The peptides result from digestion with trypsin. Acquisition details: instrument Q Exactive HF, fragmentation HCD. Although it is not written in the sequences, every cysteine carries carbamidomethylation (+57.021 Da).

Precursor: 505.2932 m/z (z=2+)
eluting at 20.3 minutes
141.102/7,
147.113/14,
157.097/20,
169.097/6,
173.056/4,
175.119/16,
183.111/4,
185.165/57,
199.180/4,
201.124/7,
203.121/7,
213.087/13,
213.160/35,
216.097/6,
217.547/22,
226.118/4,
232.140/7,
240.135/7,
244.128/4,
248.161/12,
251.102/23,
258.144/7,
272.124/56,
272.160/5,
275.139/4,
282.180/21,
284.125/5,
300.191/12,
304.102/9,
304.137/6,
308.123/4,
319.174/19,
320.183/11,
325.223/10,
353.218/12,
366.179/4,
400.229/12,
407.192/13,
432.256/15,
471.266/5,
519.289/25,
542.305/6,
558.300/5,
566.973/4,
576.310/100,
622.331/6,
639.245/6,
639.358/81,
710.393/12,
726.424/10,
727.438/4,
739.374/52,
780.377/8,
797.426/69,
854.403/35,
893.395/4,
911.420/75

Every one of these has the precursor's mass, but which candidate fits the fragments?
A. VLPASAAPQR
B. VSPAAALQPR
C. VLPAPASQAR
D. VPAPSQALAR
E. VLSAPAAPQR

The answer is E, VLSAPAAPQR.

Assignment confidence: near certain
Marked peaks:
* 175.119 = y1
* 400.229 = y3
* 471.266 = y4
* 542.305 = y5
* 639.358 = y6
* 320.183 = y6++
* 710.393 = y7
* 797.426 = y8
* 213.160 = b2
* 300.191 = b3
* 622.331 = y6-NH3
* 282.180 = b3-H2O
* 353.218 = b4-H2O
* 185.165 = a2
* 240.135 = internal APA
* 272.160 = internal LSA
Apparently also in the isolation window: VGDYGSLSGR, charge 2, m/z 505.75; its peaks: b2 157.097, y2 232.140, b3 272.124, y3 319.174, y4 432.256, y5 519.289, y6 576.310, y7 739.374, y8 854.403, y9 911.420